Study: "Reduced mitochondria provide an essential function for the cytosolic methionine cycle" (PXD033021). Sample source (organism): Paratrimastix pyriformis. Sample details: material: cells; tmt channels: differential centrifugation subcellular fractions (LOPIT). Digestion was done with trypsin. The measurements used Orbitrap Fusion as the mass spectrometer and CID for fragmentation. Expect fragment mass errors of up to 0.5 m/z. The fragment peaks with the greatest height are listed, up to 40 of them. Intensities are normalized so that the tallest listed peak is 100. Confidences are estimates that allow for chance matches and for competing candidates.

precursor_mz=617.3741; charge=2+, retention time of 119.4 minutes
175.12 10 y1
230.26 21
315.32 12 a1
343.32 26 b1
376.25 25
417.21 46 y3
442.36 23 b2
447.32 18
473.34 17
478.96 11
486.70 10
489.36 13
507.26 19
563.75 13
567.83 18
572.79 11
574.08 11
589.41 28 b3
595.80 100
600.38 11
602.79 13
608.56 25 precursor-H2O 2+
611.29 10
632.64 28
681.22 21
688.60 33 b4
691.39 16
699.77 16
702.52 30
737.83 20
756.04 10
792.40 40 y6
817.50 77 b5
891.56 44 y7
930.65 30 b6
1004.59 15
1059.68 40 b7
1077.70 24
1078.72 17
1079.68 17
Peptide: [+229.1629]-LVFVELER
Probability: 99%
Modifications: a TMT 6/10/11-plex tag on the N-terminus
Precursor error: +0.4 ppm
Explained intensity: 45%
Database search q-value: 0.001
Protein: Uncharacterized protein (PAPYR_6300, A0ABQ8UFI9)
Position in protein: 395-402
Taxon: Paratrimastix pyriformis